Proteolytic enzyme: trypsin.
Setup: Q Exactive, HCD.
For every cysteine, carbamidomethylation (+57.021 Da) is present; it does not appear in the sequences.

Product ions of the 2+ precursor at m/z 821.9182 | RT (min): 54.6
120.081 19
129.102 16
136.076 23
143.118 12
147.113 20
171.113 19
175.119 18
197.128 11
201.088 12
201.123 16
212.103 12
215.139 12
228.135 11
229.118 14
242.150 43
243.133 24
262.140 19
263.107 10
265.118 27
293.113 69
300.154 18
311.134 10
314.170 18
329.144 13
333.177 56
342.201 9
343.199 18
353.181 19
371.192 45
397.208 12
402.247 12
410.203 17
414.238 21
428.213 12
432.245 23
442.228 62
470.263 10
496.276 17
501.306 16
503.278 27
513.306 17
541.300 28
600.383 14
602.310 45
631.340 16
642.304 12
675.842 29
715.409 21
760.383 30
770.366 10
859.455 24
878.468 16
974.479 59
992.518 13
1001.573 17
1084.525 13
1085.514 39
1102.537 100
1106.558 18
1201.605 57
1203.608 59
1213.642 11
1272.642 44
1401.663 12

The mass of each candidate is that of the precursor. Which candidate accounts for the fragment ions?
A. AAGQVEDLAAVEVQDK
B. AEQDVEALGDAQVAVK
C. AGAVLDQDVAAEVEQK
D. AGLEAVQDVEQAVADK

Choice D (AGLEAVQDVEQAVADK).

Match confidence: 99%
Fragment ions: y1-H2O+ = 129.102, GL-CO internal = 143.118, y1+ = 147.113, GL internal = 171.113, EA internal = 201.088, VE-CO internal = 201.123, LE-CO internal = 215.139, VQ internal = 228.135, VE internal = 229.118, b3+ = 242.150, LE internal = 243.133, y2+ = 262.140, GLE internal = 300.154, EQA-H2O internal = 311.134, LEA internal = 314.170, EQA internal = 329.144, y3+ = 333.177, a4+ = 343.199, b4-H2O+ = 353.181, b4+ = 371.192, y4-H2O+ = 414.238, EAVQ internal = 428.213, y4+ = 432.245, b5+ = 442.228, y5+ = 503.278, a6+ = 513.306, b6+ = 541.300, y6+ = 631.340, y7+ = 760.383, y8+ = 859.455, y9+ = 974.479, y10-H2O+ = 1084.525, y10-NH3+ = 1085.514, y10+ = 1102.537, y11+ = 1201.605, y12+ = 1272.642